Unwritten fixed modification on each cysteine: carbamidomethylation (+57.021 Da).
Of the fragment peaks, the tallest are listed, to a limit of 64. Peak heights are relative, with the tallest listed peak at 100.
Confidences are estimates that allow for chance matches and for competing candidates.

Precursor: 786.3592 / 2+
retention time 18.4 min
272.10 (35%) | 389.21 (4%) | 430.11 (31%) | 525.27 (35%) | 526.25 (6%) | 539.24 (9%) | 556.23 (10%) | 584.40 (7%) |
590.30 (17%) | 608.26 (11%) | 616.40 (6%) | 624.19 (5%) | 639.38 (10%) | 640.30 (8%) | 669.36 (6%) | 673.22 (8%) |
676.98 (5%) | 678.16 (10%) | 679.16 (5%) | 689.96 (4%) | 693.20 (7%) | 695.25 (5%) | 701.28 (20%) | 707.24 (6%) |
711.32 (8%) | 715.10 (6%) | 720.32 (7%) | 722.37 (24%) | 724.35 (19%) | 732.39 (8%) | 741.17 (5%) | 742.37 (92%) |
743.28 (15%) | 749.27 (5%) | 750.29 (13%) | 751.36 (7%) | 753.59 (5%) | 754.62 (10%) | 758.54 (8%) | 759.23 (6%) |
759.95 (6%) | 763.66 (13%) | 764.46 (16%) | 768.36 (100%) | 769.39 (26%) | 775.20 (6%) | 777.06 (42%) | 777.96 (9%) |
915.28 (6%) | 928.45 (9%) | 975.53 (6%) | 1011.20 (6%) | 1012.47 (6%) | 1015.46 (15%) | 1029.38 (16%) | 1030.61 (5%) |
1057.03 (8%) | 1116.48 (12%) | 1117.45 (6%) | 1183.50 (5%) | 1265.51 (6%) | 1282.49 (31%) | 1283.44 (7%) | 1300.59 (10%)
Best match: EPTQTSCENPGVPR
Estimated confidence: 99%
Modified residues: only the fixed ones | Monoisotopic mass: 1570.7046 Da | Error: -0.5 ppm | Observed mass: 1570.704 Da | Peptide ends: one end was not made by the enzyme
Peak annotations: 272.10 = y2, 525.27 = y5, 526.25 = y5 iso1, 539.24 = b5-H2O, 616.40 = a6, 639.38 = y6, 673.22 = y12^2+, 750.29 = y7-H2O, 768.36 = y7, 769.39 = y7 iso1, 777.06 = p-H2O^2+, 915.28 = b8-H2O, 928.45 = y8, 1015.46 = y9, 1029.38 = b9-H2O, 1116.48 = y10, 1117.45 = y10 iso1, 1183.50 = b11-H2O, 1282.49 = b12-H2O, 1300.59 = b12

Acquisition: Experimental condition: run type: standard; material: synthetic tryptic peptide pool. Instrument: Orbitrap Fusion ETD (fragmentation by CID). Fragment tolerance: 0.5 m/z. Material: synthetic peptides.